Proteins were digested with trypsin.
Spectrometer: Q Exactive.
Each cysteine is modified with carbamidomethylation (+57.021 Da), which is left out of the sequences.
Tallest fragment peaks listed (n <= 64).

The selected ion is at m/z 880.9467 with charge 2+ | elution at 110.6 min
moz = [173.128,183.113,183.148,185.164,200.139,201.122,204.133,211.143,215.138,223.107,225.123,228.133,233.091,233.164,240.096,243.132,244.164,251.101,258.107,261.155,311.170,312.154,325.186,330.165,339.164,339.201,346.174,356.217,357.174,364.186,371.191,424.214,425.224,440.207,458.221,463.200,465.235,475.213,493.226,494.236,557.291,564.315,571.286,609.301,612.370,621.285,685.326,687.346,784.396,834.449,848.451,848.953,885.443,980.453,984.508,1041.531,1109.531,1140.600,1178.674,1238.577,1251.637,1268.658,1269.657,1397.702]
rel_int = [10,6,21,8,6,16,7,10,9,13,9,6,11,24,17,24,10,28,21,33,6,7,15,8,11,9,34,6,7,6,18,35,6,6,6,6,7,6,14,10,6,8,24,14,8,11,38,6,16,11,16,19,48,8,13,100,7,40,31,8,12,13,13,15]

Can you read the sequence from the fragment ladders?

The precursor ion (m/z 880.9467, charge 2+) has a neutral mass of 1759.879 Da.

y fragments, read from the C-terminus, starting with one water and one proton (19.018):
y2 204.133: +185.115 = tentatively G + K, order unknown
y3 261.155: +57.022 = G
y4 424.214: +163.059 = Y
y5 571.286: +147.072 = F
y6 685.326: +114.040 = N
y7 784.396: +99.070 = V
y8 885.443: +101.047 = T
y9 984.508: +99.065 = V
y10 1041.531: +57.023 = G
y11 1140.600: +99.069 = V
y12 1268.658: +128.058 = Q
y13 1397.702: +129.044 = E
Difference between MH+ and the last y ion: 363.18 = an open gap

We read the b series from the N-terminus, starting from a proton (1.007):
b2 251.101: +250.094 = tentatively S + Y, order unknown
b3 364.186: +113.085 = L/I
b4 493.226: +129.040 = E
b5 621.285: +128.059 = Q

These singly charged ions give only part of the sequence: (250.094 Da)LEQVGVTVNFYG(185.115 Da). L stands for leucine or isoleucine, which have the same mass.

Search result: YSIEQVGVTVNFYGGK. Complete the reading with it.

250.094 = YS (calculated 250.095)
185.115 = GK (calculated 185.116)
Peptide mass: 1759.878 Da (calculated).

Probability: 99%
Matched peaks:
1041.531,y10
885.443,y8
1140.600,y11
685.326,y6
424.214,y4
346.174,b3-H2O
261.155,y3
251.101,b2
571.286,y5
243.132,IE internal
258.107,EQ internal
371.191,IEQ internal
240.096,EQ-H2O internal
784.396,y7
201.122,SI internal
1397.702,y13
493.226,b4
223.107,a2
984.508,y9
1269.657,y12 isotope
1268.658,y12
1251.637,y12-NH3
233.091,b2-H2O
621.285,b5
339.164,EQV-H2O internal
173.128,SI-CO internal
225.123,IE-H2O internal
215.138,IE-CO internal
330.165,SIE internal
204.133,y2
465.235,a4
312.154,SIE-H2O internal
357.174,EQV internal
183.113,SI-H2O internal
458.221,SIEQ internal
200.139,QV-CO internal
364.186,b3
228.133,QV internal
475.213,b4-H2O